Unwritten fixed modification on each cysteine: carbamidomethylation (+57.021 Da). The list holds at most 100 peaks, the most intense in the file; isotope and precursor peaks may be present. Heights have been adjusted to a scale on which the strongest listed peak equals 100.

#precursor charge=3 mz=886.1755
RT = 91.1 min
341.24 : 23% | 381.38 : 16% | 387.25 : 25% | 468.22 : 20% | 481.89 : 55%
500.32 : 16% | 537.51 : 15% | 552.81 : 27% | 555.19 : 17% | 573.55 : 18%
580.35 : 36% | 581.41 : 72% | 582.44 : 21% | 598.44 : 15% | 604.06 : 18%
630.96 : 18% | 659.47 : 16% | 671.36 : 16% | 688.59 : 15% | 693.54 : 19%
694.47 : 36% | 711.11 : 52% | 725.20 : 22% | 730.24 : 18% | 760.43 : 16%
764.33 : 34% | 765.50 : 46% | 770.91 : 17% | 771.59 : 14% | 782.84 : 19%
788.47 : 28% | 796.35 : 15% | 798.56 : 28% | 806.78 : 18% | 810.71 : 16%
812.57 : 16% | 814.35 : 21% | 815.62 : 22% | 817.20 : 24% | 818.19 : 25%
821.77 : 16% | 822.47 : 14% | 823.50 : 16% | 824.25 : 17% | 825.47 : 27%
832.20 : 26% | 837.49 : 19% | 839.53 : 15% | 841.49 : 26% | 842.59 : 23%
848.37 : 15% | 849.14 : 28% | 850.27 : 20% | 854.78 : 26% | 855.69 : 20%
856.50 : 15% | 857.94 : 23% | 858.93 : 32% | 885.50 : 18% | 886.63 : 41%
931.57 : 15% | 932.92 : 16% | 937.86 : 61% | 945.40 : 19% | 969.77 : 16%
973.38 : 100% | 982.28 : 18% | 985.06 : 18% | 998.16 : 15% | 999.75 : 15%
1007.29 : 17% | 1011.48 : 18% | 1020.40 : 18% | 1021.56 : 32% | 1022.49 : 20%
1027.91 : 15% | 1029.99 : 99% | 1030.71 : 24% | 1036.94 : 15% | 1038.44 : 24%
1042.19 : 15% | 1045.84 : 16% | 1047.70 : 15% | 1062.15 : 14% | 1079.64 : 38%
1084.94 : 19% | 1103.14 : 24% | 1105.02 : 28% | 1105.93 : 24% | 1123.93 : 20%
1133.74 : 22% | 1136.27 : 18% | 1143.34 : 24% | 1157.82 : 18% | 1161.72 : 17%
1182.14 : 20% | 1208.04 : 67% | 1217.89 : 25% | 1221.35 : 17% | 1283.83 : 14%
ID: QLEQVIAINLLPSRDTQYLSLIK picked at isotope +1 25%; alternatively QLEQVIAINLLPSRDTQ[Deamidated]YLSLIK 10%; alternatively QLEQVIAIN[Deamidated]LLPSRDTQYLSLIK 10%
Precursor neutral mass: 2655.505 Da (M+1 peak)
Annotated peaks (best match): y5 573.55 | y12++ 711.11 | y14++ 824.25 | y16++ 937.86 | y17++ 973.38 | y18++ 1029.99 | y20++ 1143.34 | y21++ 1208.04 | b5 598.44 | b14++ 788.47 | b18++ 1042.19 | b5-H2O 580.35 | b7-NH3 765.50

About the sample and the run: Sample origin: Ovis aries. Granulosa cells lysed in SDS buffer; 50 µg protein run on SDS-PAGE, cut into 4 strips, in-gel reduced, alkylated, trypsin digested, C18 cleaned; nanoLC (C18, 90 min gradient) on LTQ Orbitrap Velos Pro, positive DDA top-20 CID. Experimental condition: strain: Ile-de-France; material: granulosa cells from preovulatory follicles; fraction: gel band 2. Enzyme: trypsin. Acquired on LTQ Orbitrap Velos. Expect fragment mass errors of up to 0.5 m/z.